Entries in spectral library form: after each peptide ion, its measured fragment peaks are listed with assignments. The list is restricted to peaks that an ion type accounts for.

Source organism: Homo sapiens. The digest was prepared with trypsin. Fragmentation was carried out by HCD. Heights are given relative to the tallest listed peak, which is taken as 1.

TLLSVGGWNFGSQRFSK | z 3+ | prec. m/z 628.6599
101.070 0.05 = immonium Q
120.080 0.13 = immonium F
129.101 0.04 = y1-H2O+
147.112 0.08 = y1+
159.090 0.10 = immonium W
173.126 0.04 = int(LS-CO)
187.143 1.00 = a2+
201.122 0.06 = int(LS)
215.137 0.55 = b2+
234.141 0.03 = y2+
328.223 0.06 = b3+
535.772 0.04 = y9++
657.328 0.07 = y11++
677.330 0.09 = y12-NH3++
685.827 0.55 = y12++
735.361 0.32 = y13++
770.383 0.06 = y14-NH3++
778.878 0.65 = y14++
809.422 0.19 = y7+
835.420 0.65 = y15++
956.494 0.16 = y8+
1070.533 0.18 = y9+
Posterior probability: 99%